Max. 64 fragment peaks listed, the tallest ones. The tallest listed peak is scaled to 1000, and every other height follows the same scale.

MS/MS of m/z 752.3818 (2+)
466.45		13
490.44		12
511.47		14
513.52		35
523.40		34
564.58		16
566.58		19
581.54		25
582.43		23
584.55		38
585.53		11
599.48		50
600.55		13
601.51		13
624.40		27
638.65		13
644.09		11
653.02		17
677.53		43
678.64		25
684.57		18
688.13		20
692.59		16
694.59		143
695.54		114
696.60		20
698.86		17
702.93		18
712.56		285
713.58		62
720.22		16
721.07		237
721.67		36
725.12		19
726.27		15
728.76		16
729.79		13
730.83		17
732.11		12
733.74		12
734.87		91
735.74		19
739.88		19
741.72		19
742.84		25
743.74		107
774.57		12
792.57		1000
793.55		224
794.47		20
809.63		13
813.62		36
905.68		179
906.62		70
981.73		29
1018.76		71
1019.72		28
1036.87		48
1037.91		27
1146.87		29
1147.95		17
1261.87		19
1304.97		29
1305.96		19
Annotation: {"523.40": "y4", "581.54": "b6-H2O", "599.48": "b6", "600.55": "b6 13C", "677.53": "y6-H2O", "678.64": "y6-H2O 13C", "694.59": "b7-H2O", "712.56": "b7", "713.58": "b7 13C", "743.74": "prec-H2O++", "792.57": "y7", "793.55": "y7 13C", "905.68": "y8", "906.62": "y8 13C", "981.73": "b10", "1018.76": "y9", "1019.72": "y9 13C", "1146.87": "y10", "1147.95": "y10 13C", "1304.97": "y12", "1305.96": "y12 13C"}
Matches:
  AQGTQLLPGDGYQR, probability 99%
Mods: none
Mass error: +0.9 ppm
Intensity explained: 67%
Bonds covered: 6 of 13
Source protein: glutathione transferase (SELMODRAFT_129344, D8T0R4)
Precursor neutral mass: 1502.749 Da

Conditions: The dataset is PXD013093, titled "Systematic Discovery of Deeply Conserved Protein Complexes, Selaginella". This sample is of Selaginella moellendorffii origin. Protein cleavage by trypsin. Spectrometer: Orbitrap Fusion Lumos. The fragment scans are low resolution (about ±0.5 m/z).